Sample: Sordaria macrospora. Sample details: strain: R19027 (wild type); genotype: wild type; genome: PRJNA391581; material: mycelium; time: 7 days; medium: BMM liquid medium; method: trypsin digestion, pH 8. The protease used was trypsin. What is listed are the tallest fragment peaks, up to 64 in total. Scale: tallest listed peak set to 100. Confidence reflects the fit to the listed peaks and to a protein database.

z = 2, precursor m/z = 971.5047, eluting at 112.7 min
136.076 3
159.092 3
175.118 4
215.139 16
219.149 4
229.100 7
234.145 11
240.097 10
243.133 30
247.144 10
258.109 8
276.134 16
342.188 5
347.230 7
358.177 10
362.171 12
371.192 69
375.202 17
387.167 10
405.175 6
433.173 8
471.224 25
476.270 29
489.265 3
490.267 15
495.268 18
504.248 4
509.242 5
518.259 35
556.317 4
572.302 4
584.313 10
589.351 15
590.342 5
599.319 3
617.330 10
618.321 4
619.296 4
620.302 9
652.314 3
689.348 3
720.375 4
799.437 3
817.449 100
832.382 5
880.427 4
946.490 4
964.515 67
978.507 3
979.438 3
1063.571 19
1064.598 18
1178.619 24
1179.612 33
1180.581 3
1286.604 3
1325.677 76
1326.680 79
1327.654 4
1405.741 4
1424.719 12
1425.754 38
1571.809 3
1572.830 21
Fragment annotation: y2+ (234.145), y3+ (347.230), y4+ (476.270), y5+ (589.351), y7+ (817.449), y8+ (964.515), y9+ (1063.571), y10+ (1178.619), y11+ (1325.677), y13+ (1571.809), b2+ (243.133), b3+ (371.192), b4+ (518.259), b5+ (617.330), b8+ (978.507), y7-H2O+ (799.437), y8-H2O+ (946.490), b5-H2O+ (599.319), a2+ (215.139), a4+ (490.267), int(FV-CO) (219.149), int(PM) (229.100), int(EQ-H2O) (240.097), int(FV) (247.144), int(EQ) (258.109), int(QF) (276.134), int(VFD) (362.171), int(QFV) (375.202), int(EQF-H2O) (387.167), int(EQF) (405.175), int(PMIE) (471.224), int(FVFD) (509.242), int(PMIEL) (584.313), y10+ iso1 (1179.612), y11+ iso1 (1326.680)
Candidates, best first:
- LEQFVFDVFPMIELSK, firm, 99%
Modified residues: none
Mass error: -0.5 ppm
Cleavages seen: 12 of 15
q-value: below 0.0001
Organism: Sordaria macrospora
Precursor neutral mass: 1940.995 Da
Order taken from the database: L1-E2, P10-M11, S15-K16